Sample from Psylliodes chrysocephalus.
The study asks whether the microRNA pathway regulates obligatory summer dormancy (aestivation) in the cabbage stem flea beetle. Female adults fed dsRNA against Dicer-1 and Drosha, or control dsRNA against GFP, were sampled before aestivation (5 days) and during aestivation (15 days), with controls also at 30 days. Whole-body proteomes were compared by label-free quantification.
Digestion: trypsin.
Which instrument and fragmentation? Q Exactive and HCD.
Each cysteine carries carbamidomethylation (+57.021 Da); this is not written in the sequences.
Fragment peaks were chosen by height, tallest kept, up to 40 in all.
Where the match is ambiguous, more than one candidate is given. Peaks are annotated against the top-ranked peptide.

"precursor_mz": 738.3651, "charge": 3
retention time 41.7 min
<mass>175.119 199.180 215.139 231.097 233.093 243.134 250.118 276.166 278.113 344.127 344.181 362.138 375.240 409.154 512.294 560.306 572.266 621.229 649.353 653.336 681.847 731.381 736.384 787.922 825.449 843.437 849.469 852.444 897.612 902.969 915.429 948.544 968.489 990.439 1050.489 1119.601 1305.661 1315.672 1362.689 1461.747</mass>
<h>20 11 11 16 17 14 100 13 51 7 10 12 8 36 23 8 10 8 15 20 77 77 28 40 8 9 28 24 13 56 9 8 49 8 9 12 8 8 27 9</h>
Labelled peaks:
| m/z | ion |
|---|---|
| 175.119 | y1 +R |
| 276.166 | y2 +T |
| 512.294 | y4 +HV |
| 649.353 | y5 +H |
| 736.384 | y6 +S |
| 849.469 | y7 +L |
| 948.544 | y8 +V |
| 1119.601 | y10 +GN |
| 560.306 | y10++ |
| 1305.661 | y12 +GE |
| 653.336 | y12++ |
| 1362.689 | y13 +G |
| 681.847 | y13++ |
| 1461.747 | y14 +V |
| 731.381 | y14++ |
| 787.922 | y15++ +I |
| 852.444 | y16++ +E |
| 902.969 | y17++ +T |
| 968.489 | y18++ +M |
| 278.113 | b2 +NY |
| 409.154 | b3 +M |
| 843.437 | y16-H2O++ |
| 621.229 | b5-H2O |
| 250.118 | a2 |
| 215.139 | int(EI-CO) |
| 231.097 | int(TE) |
| 243.134 | int(EI) |
| 344.127 | int(MTE-H2O) |
| 344.181 | int(TEI) |
| 362.138 | int(MTE) |
Best candidate: NYMTEIVGGEGNVLSHHVTR
Estimated confidence: 99%
Mods: none
Theoretical neutral mass: 2212.0695 Da
Precursor mass error: +1.8 ppm
Bond coverage: 15 of 19
Protein: Proline dehydrogenase (PSYICH_LOCUS14308, A0A9P0D8L2)
Stretches of unproven order: N1-Y2, G9-E10, G11-N12, H17-V18